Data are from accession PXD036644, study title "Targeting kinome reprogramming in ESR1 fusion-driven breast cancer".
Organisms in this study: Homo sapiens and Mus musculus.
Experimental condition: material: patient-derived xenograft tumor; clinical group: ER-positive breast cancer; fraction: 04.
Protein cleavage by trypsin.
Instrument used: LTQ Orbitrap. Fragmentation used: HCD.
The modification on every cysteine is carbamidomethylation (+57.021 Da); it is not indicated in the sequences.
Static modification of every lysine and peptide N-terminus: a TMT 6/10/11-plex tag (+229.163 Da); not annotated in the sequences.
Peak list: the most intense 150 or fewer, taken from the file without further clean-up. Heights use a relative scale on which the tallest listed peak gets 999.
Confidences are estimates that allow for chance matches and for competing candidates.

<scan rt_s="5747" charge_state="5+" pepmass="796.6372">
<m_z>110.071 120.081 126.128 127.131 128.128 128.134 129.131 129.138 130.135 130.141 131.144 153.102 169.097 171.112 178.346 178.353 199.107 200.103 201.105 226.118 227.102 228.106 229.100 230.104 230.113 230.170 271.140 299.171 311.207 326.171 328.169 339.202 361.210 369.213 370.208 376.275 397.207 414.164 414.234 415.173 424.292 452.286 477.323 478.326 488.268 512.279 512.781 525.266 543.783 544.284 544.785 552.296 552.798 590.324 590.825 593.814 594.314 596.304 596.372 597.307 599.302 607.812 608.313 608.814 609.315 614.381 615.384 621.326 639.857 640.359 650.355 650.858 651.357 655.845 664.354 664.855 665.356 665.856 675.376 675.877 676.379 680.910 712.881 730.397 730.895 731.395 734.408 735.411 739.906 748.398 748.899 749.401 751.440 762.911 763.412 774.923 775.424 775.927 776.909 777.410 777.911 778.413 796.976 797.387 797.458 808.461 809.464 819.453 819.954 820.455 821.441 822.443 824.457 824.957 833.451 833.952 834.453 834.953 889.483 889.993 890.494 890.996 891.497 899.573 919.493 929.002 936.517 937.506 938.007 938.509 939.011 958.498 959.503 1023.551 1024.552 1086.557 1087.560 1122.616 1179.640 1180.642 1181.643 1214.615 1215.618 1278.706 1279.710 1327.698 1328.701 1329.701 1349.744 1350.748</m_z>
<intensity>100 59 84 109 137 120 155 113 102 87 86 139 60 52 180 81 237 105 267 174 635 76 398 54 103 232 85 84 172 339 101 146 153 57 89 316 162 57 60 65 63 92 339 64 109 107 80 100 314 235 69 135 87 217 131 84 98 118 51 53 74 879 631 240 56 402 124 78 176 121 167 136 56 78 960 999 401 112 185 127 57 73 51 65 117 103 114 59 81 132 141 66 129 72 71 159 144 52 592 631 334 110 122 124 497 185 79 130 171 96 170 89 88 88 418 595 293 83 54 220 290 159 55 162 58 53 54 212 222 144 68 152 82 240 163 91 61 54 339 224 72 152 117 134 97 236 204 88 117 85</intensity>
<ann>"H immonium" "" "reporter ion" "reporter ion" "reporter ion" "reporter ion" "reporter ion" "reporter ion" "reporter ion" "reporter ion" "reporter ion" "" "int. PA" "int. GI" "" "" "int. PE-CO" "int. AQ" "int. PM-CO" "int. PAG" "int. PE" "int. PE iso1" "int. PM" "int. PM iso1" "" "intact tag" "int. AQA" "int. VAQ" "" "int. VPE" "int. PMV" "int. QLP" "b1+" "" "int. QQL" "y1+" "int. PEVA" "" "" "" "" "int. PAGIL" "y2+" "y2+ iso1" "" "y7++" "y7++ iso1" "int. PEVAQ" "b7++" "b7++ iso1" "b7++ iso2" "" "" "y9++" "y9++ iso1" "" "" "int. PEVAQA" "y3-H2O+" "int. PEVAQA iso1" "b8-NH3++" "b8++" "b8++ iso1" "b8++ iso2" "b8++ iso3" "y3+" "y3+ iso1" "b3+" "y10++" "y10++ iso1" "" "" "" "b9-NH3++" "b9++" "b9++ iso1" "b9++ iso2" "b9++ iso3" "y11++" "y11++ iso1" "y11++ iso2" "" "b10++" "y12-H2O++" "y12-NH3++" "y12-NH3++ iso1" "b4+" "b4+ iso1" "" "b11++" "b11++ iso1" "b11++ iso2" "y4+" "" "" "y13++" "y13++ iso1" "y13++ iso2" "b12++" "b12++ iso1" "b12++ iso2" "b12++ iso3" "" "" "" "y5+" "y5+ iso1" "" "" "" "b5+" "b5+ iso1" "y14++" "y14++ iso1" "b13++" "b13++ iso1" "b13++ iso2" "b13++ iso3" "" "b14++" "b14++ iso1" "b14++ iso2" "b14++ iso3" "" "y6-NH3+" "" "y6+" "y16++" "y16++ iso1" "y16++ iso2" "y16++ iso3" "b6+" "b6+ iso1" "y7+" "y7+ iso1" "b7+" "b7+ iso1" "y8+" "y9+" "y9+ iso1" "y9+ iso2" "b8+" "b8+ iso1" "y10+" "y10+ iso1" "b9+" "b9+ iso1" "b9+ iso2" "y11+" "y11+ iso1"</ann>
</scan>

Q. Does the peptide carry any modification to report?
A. No.

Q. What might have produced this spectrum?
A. {"MPYLSHQQLPAGILPMVPEVAQAVGVSQGHHTK": "90%"}